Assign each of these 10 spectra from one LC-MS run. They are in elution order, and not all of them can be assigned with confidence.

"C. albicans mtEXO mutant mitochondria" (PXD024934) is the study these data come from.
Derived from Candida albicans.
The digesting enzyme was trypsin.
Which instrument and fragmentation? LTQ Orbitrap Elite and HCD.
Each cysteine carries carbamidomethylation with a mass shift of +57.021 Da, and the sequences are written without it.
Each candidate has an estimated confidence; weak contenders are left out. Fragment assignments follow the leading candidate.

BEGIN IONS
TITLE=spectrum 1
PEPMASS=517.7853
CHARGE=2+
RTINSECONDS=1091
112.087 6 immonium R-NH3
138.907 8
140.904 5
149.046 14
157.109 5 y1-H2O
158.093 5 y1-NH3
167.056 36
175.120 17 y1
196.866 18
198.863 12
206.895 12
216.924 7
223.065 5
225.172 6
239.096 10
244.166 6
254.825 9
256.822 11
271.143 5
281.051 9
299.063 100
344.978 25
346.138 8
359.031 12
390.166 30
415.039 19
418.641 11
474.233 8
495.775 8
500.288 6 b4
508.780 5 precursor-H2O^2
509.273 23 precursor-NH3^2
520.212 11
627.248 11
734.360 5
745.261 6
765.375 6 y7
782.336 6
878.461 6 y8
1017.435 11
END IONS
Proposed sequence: RITETASTR
Match confidence: 0.90
Error: +4.3 ppm
Intensity explained: 15%
Backbone bonds with an ion: 4 of 8

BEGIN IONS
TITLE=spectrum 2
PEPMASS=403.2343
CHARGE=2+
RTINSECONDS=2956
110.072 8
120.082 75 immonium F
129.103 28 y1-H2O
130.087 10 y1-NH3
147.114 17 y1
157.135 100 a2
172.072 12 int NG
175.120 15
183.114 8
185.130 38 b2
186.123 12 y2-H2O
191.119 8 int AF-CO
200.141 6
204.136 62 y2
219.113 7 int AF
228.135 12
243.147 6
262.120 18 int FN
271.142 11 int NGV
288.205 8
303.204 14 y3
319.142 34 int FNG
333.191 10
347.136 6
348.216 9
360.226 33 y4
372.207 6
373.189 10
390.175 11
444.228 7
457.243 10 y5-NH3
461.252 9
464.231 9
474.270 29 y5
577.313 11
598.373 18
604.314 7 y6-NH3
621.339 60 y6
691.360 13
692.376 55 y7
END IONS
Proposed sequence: LAFNGVGK
Match confidence: 0.99
Error: +5.8 ppm
Intensity explained: 78%
Backbone bonds with an ion: 7 of 7

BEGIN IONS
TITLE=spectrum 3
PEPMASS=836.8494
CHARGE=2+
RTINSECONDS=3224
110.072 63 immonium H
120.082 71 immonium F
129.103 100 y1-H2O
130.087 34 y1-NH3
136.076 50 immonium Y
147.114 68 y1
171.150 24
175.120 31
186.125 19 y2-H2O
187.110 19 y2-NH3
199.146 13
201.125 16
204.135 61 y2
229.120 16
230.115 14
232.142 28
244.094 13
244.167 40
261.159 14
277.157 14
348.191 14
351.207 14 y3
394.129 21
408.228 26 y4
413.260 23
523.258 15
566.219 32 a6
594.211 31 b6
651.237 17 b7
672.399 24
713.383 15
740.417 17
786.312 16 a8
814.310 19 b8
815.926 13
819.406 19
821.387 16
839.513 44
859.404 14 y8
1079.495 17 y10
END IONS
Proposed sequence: (pyro)-QACGGHGYSSYNGFGK
Match confidence: 0.90
Error: +6.4 ppm
Intensity explained: 60%
Backbone bonds with an ion: 7 of 15

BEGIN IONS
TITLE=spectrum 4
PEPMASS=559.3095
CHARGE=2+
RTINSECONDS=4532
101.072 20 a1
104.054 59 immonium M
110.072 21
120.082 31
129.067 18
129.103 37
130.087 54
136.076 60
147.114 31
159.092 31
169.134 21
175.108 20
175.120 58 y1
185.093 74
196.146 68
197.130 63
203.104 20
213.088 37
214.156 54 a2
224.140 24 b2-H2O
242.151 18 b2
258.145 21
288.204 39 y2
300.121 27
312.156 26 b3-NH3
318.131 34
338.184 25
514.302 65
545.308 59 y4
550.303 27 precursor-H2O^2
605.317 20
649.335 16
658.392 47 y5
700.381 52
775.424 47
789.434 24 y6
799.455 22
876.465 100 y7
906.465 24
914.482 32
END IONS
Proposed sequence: QLSMIQEIR
Match confidence: 0.99
Error: +7.4 ppm
Intensity explained: 36%
Backbone bonds with an ion: 6 of 8
Probably co-isolated: TTDVWPIER (2+, m/z 558.79): b2 203.10 | b3 318.13 | y4 514.30 | y5 700.38 | y6 799.46 | y7 914.48

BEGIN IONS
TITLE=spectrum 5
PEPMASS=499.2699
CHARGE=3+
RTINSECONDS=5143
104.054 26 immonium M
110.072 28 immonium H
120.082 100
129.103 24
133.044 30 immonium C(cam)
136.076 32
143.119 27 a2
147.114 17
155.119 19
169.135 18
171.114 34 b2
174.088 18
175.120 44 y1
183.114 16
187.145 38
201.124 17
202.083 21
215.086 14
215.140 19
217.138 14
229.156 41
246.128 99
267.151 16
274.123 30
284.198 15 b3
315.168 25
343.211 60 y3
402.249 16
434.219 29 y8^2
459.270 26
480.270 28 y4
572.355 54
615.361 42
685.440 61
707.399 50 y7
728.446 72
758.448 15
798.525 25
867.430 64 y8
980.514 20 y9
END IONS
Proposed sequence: LGLMTLCGGIHPAR
Match confidence: 0.99
Error: +5.3 ppm
Intensity explained: 34%
Backbone bonds with an ion: 8 of 13

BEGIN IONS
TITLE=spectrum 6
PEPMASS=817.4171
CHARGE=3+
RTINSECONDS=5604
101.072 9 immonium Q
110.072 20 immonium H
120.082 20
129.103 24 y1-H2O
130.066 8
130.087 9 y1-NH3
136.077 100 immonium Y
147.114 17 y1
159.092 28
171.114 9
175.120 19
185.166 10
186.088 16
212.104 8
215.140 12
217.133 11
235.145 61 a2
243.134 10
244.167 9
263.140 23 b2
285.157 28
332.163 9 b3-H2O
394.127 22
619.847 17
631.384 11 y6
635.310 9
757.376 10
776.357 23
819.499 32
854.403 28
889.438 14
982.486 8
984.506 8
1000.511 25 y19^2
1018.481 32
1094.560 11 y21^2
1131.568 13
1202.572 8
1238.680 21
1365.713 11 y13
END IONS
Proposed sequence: VYSTPGTEHLGEYSANIAAQTLK
Match confidence: 0.60

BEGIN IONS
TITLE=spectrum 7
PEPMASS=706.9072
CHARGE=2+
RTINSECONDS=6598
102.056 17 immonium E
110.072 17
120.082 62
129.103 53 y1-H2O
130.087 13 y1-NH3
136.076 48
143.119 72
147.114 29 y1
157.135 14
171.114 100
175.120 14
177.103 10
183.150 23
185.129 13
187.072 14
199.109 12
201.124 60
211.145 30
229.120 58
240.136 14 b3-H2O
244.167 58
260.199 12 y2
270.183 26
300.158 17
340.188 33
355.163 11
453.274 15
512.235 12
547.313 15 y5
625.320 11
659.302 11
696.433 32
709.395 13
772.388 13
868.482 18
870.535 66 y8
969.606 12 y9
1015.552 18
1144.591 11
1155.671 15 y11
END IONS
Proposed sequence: GSIGEVPIIASELK
Match confidence: 0.90
Error: +5.4 ppm
Intensity explained: 22%
Backbone bonds with an ion: 6 of 13
Probably co-isolated: AVVEFGDPIEIPK (2+, m/z 707.39): b2 171.11 | y2 244.17 | b3 270.18 | y6 696.43 | y8 868.48 | y9 1015.55 | y10 1144.59

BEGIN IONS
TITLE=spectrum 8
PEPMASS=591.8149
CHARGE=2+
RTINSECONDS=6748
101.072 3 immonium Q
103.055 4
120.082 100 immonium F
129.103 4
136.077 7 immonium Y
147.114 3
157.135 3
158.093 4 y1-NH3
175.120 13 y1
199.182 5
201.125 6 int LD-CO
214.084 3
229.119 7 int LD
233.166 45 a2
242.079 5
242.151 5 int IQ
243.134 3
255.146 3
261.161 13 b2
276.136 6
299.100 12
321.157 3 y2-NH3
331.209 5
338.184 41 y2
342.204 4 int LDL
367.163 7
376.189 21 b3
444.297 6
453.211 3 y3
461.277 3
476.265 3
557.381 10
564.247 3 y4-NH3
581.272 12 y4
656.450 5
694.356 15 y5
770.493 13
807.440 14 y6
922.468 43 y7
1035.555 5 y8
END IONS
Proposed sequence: FLDLIQDYR
Match confidence: 0.99
Error: +6.1 ppm
Intensity explained: 79%
Backbone bonds with an ion: 8 of 8

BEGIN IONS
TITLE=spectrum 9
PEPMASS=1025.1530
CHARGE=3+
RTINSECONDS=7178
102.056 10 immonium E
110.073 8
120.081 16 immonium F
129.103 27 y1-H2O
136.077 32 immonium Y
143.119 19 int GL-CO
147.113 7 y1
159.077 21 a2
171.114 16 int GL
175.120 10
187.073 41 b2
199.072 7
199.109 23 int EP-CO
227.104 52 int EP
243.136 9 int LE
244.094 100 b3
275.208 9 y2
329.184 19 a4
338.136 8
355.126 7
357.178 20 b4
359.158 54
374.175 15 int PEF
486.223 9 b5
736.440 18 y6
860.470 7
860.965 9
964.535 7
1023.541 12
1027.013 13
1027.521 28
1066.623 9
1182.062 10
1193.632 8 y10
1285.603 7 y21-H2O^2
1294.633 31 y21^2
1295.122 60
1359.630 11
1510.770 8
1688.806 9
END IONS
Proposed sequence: DAGLEPEFYSYYETSKNDLDYANLKK
Match confidence: 0.90
Error: +4.3 ppm
Intensity explained: 65%
Backbone bonds with an ion: 8 of 25

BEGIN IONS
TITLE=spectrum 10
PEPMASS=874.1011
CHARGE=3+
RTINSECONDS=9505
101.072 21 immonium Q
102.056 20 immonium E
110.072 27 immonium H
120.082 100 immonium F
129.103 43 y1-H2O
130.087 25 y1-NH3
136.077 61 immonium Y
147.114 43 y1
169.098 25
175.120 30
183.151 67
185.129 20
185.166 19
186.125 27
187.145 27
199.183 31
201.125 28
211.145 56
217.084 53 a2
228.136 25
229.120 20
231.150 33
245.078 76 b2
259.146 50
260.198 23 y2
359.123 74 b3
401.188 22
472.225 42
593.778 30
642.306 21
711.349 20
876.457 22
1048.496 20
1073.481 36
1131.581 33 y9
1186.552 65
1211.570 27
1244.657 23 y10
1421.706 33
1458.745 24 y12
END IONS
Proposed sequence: DENVTIDDFIDVINDQHITYIK
Match confidence: 0.90
Error: +4.2 ppm
Intensity explained: 45%
Backbone bonds with an ion: 7 of 21